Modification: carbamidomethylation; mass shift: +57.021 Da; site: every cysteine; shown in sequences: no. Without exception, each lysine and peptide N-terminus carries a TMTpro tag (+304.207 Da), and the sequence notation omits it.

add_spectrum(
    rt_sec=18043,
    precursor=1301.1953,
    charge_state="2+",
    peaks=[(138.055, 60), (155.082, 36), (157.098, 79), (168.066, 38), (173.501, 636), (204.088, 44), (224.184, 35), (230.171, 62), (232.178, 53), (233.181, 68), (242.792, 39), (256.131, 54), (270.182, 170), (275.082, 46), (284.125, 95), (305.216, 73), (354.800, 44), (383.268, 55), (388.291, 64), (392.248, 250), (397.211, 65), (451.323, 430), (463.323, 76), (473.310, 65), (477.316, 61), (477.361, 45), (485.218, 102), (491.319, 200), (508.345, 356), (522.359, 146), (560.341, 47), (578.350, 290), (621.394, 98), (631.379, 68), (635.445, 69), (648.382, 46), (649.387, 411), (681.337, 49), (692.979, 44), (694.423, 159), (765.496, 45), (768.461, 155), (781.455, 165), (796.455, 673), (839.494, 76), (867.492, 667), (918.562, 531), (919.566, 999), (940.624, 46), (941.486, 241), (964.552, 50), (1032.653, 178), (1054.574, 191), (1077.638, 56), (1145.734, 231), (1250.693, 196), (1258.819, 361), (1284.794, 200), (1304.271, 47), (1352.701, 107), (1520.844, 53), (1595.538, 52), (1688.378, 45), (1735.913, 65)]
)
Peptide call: SVSAFAPICNPVLCSWGK, 99%
PTMs: only the fixed ones | Molecular formula: C105[13C]14H187N25[15N]4O31S2 | Monoisotopic mass: 2600.3740 Da | Mass error: +0.8 ppm | Explained intensity: 51% | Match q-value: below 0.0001 | From protein: S-formylglutathione hydrolase (Esd, Q9R0P3) | Taxon: Mus musculus | Neutral mass: 2600.376 Da
Peak assignments:
ion	m/z
internal-CN	275.082
intact tag	305.216
b1	392.248
y1	451.323
a2	463.323
b2-H2O	473.310
internal-PICN	485.218
b2	491.319
y2	508.345
b3-H2O	560.341
b3	578.350
a4	621.394
b4-H2O	631.379
b4	649.387
internal-PICNPV	681.337
y3	694.423
a5	768.461
y4	781.455
b5	796.455
a6	839.494
b6	867.492
y5	941.486
b7	964.552
y6	1054.574
b8	1077.638
y8	1250.693

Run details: The material is from Mus musculus. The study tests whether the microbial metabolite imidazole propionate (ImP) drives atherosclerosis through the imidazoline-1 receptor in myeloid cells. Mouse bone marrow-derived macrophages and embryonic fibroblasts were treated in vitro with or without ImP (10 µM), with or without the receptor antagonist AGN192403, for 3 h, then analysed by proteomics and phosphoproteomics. Cells lysed in 2% SDS/TCEP buffer with protease and phosphatase inhibitors, boiled, clarified; protein digested and analysed by LC-MS/MS on an Orbitrap Fusion, likely isobaric-labelled multiplexes with peptide fractions. Proteolysis: trypsin. Spectra were recorded on Orbitrap Fusion using HCD fragmentation.